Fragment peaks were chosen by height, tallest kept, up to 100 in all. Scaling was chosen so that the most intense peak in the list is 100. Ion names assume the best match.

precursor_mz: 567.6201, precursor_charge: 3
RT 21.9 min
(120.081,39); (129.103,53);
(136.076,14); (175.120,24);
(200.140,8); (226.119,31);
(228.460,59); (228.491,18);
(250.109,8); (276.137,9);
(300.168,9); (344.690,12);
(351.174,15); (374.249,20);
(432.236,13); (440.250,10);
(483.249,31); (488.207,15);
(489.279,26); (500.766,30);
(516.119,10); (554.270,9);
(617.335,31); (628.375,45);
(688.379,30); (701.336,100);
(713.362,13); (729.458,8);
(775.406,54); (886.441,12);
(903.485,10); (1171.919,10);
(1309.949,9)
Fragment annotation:
y(1)+ 175.120
y(3)+ 374.249
y(4)+ 489.279
y(5)+ 617.335
y(6)+ 688.379
y(6)++ 344.690
y(7)+ 775.406
y(9)++ 500.766
y(13)++ 713.362
b(2)+ 276.137
b(3)+ 432.236
b(6)+ 701.336
b(6)++ 351.174
y(5)-H2O++ 300.168
y(8)-NH3+ 886.441
internal-KA 200.140
internal-PQ 226.119
F immonium 120.081
Candidate sequences:
1. FQRPGDPQSAQDKAR (very high)
Modified residues: none
Chemical formula: C71H113N25O24
Bond coverage: 9 of 14
Protein's organism: Homo sapiens
Precursor neutral mass: 1699.838 Da
Order taken from the database: F1-Q2, P4-D6, P7-Q8, K13-A14

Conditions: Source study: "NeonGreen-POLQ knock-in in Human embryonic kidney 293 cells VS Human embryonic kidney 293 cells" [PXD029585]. Derived from Homo sapiens. Conditions of this sample: strain: HEK-293T; material: nuclear extract; extract: mNeonGreen-Trap immunoprecipitation. Protein digestion was performed with trypsin. Instrument: Orbitrap Exploris 480, HCD.